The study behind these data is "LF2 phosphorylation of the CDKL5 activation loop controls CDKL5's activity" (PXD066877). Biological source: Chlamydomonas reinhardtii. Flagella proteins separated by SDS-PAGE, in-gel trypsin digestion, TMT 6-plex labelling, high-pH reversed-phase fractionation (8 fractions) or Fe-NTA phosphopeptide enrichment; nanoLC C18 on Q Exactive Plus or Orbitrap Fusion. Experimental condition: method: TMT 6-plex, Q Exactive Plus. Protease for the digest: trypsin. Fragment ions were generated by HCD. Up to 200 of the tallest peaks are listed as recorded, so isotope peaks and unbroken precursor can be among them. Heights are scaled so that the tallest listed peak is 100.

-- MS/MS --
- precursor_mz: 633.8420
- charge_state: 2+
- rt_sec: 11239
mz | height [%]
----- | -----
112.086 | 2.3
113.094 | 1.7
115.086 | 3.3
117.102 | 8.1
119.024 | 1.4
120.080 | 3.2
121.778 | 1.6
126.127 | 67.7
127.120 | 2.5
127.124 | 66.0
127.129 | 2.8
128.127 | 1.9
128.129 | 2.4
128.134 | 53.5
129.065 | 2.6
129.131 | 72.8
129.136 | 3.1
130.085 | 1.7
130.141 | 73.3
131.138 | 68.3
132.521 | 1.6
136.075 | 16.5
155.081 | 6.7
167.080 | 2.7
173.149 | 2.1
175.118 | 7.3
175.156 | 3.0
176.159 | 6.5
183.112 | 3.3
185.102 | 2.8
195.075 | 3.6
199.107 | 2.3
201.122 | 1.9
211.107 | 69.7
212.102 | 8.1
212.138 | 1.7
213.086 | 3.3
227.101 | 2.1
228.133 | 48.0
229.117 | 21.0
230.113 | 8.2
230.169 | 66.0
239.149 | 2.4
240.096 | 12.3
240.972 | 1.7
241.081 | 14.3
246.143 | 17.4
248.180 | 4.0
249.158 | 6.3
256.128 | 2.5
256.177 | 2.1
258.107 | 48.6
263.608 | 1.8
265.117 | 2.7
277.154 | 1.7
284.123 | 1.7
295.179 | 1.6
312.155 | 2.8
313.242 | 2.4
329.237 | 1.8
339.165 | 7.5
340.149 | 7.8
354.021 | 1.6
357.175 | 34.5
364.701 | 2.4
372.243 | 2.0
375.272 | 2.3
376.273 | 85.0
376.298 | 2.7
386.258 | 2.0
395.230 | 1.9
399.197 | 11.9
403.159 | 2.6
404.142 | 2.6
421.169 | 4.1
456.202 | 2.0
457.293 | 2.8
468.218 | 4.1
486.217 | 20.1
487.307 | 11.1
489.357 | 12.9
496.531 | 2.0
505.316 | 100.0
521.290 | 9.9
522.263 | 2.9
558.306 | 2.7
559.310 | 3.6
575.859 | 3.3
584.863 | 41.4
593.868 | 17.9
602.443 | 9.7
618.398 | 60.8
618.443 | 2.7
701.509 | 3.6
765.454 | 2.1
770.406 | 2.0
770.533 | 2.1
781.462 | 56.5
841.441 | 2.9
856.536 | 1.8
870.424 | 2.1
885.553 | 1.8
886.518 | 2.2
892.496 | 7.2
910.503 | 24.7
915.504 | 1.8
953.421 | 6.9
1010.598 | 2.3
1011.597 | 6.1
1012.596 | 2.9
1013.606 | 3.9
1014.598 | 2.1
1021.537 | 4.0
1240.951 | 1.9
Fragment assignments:
376.273 y1 +K(+229.16)
505.316 y2 +E
618.398 y3 +I
781.462 y4 +Y
910.503 y5 +E
229.117 b2 +(+42.01)-SV
357.175 b3 +Q
486.217 b4 +E
487.307 y2-H2O
892.496 y5-H2O
1021.537 y6-NH3
211.107 b2-H2O
339.165 b3-H2O
340.149 b3-NH3
201.122 a2
228.133 int. VQ
230.113 int. QE-CO
240.096 int. QE-H2O
249.158 int. YI-CO
258.107 int. QE
277.154 int. YI
403.159 int. QEY-H2O
421.169 int. QEY
136.075 imm. Y
230.169 cleaved tag
126.127 reporter
127.120 reporter
127.124 reporter
127.129 reporter
128.127 reporter
128.129 reporter
128.134 reporter
129.131 reporter
129.136 reporter
130.141 reporter
131.138 reporter
Call: (+42.01)-SVQEYIEK(+229.16) (99%)
Modified residues: acetylation on the N-terminus and a TMT 6/10/11-plex tag on K8
Chemical formula: C54[13C]4H92N11[15N]O19
Calculated mass: 1265.6706 Da
Matched intensity: 77%
Backbone bonds with an ion: 6 of 7
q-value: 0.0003
Precursor neutral mass: 1265.669 Da
Order taken from the database: S1-V2